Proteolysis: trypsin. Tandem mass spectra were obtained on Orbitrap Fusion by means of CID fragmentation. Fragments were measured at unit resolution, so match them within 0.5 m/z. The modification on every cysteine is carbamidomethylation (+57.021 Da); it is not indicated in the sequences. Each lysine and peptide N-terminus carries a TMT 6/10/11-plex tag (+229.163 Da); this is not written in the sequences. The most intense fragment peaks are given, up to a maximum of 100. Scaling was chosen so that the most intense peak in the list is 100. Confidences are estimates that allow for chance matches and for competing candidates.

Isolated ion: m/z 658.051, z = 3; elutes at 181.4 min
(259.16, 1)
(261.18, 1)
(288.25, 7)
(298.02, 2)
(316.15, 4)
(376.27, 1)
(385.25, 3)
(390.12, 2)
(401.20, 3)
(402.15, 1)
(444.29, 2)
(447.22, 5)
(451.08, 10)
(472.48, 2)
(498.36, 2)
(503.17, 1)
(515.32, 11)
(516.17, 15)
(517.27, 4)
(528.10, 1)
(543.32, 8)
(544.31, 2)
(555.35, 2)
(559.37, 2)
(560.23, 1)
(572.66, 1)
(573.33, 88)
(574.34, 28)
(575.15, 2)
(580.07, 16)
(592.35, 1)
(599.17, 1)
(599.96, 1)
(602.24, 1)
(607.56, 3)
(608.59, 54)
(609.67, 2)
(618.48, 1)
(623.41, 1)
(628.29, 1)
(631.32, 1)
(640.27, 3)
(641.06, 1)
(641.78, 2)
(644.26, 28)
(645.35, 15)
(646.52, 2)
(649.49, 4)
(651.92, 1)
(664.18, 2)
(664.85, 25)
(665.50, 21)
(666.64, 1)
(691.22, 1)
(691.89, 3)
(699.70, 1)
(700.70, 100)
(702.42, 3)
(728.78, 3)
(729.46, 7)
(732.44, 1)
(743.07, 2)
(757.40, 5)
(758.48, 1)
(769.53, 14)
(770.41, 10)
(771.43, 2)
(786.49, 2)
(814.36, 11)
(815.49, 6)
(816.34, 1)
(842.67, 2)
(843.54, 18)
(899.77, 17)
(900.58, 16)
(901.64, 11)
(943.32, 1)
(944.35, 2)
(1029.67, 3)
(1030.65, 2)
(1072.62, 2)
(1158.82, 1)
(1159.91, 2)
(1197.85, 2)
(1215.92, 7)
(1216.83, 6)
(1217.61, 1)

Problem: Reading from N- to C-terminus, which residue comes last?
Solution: Arginine, R.

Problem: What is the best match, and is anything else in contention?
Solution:
  TLVLLMEEGIAGDLLR [secure, 99%]

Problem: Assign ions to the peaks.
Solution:
ion	m/z
y2	288.25
y3	401.20
b6²⁺	451.08
a3 or b7²⁺	515.32
y4	516.17
y4 iso1	517.27
b3	543.32
b3 iso1	544.31
y5-H2O	555.35
y5	573.33
y5 iso1	574.34
b8²⁺	580.07
b9²⁺	608.59
y6	644.26
y6 iso1	645.35
b10²⁺	664.85
b11²⁺	700.70
y7	757.40
y7 iso1	758.48
b5	769.53
b13²⁺	786.49
y8	814.36
y8 iso1	815.49
b15²⁺	899.77
b7	1029.67
b7 iso1	1030.65
y10	1072.62

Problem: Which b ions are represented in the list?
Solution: b3, b5, b6, b7, b8, b9, b10, b11, b13 and b15.

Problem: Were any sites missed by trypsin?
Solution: Count: 0.